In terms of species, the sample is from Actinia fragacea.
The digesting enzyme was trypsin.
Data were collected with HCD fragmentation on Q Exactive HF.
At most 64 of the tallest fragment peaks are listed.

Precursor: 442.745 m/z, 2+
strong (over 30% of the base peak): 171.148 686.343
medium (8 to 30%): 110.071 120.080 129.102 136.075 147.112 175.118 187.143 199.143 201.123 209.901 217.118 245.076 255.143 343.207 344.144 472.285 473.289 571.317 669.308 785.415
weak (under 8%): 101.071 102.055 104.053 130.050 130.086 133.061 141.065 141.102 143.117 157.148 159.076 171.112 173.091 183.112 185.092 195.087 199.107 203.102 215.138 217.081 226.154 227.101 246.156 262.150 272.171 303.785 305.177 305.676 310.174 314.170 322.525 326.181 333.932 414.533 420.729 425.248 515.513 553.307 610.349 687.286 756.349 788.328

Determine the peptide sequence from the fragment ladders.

The neutral mass of the precursor (m/z 442.745, 2+) is 883.475 Da.

The y series is read from the C-terminus and starts from water plus a proton (19.018):
y1 175.118: +156.100 = R
y2 272.171: +97.053 = P
y3 343.207: +71.036 = A
y5 571.317: +228.110 = a gap, perhaps D + L/I, or E + V, or M + P
y6 686.343: +115.026 = D
y7 785.415: +99.072 = V
MH+ exceeds the last y ion by 99.07, corresponding to V

In the b series, reading runs from the N-terminus and begins at a proton (1.007):
b2 199.143: +198.136 = tentatively V + V
b3 314.170: +115.027 = D

Together the steps give VVD{228.110}APR, with each open stretch written as its mass.

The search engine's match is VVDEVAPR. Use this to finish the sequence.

228.110 = EV (calculated 228.111)
Calculated mass 883.476 Da; observed 883.475 Da.

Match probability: 99%
Interpreted peaks: y(6) (686.343), a(2) (171.148), y(5) (571.317), b(2) (199.143), y(3) (343.207), y(7) (785.415), y(2)-NH3 (255.143), y(1) (175.118), internal VDE (344.144), internal DE (245.076), y(2) (272.171), y(3)-NH3 (326.181), internal DE-CO (217.081), b(3) (314.170), imm E (102.055), internal VA-CO (143.117), y(5)-H2O (553.307), y(4)-NH3 (425.248), internal VA (171.112)